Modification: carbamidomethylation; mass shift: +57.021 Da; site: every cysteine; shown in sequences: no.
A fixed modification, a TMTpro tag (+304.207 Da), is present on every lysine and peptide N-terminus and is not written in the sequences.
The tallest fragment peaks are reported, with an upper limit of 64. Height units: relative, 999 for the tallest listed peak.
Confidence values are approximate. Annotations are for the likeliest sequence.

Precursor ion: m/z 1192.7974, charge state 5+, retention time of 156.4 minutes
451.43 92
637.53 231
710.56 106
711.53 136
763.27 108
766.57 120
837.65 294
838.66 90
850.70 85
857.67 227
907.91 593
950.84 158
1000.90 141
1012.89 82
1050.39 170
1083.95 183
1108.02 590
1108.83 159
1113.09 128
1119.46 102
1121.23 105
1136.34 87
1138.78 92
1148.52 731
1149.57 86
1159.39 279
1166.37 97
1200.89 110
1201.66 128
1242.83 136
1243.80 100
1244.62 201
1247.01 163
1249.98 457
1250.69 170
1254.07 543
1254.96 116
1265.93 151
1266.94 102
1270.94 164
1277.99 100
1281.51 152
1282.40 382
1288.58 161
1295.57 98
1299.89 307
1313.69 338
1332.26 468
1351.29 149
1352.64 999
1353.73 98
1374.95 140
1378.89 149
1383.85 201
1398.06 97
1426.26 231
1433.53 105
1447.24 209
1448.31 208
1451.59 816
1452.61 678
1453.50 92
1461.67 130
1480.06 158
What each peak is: 451.43 (y1 +K); 637.53 (y2 +W); 766.57 (y3 +E); 837.65 (y4 +A); 1201.66 (y7 +NHL); 1249.98 (y26(3+)); 711.53 (b3 +QYD); 907.91 (b10(2+)); 1050.39 (b12(2+) +WV); 1108.02 (b13(2+) +D); 1136.34 (b14(2+) +G); 1200.89 (b15(2+) +E); 1299.89 (b17(2+) +PT); 838.66 (y4 isotope)
Proposed sequence: QYDEALNKQDWVDGEPTEAEKDFWELASLDCYNHLAEWK
Confidence: fairly high
Mods: only the fixed ones
Mass error: +0.6 ppm
Matched intensity: 24%
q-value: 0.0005
Organism: Homo sapiens

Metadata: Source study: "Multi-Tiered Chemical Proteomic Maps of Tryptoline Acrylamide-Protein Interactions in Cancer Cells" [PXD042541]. Sample: Homo sapiens. Experimental condition: strain: Ramos; material: cells. Proteins were proteolysed with trypsin. Peptide fragmentation: CID. Low-resolution MS/MS; allow 0.5 m/z on fragment masses.